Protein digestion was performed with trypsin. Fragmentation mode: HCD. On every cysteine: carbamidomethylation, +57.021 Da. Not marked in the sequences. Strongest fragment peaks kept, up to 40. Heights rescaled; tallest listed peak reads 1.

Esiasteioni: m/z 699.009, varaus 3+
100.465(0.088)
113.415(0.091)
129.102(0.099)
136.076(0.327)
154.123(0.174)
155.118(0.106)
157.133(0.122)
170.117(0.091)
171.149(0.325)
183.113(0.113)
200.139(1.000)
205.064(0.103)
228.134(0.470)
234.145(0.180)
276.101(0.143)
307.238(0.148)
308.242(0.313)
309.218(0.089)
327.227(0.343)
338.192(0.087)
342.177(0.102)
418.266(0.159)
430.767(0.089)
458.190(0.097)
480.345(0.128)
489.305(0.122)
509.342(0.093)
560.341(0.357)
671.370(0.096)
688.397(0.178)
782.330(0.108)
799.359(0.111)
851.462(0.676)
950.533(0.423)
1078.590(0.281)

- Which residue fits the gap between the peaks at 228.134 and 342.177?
  They sit 114.043 apart, and that matches asparagine (N) (residue mass 114.043).

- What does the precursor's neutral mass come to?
  2094.005 Da [(m/z − 1.00728) × 3].

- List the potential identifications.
  1) NINADEAAAM[Oxidation]GAVYQAAALSK (almost certain, 99%)

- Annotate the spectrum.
  129.10 y(1)-18, 136.08 imm. Y, 200.14 a(2), 205.06 int M[Oxidation]G, 228.13 b(2), 234.15 y(2), 276.10 int AM[Oxidation]G, 342.18 b(3), 418.27 y(4), 489.31 y(5), 560.34 y(6), 671.37 y(7)-17, 688.40 y(7), 782.33 b(8)-17, 799.36 b(8), 851.46 y(8), 950.53 y(9), 1078.59 y(11)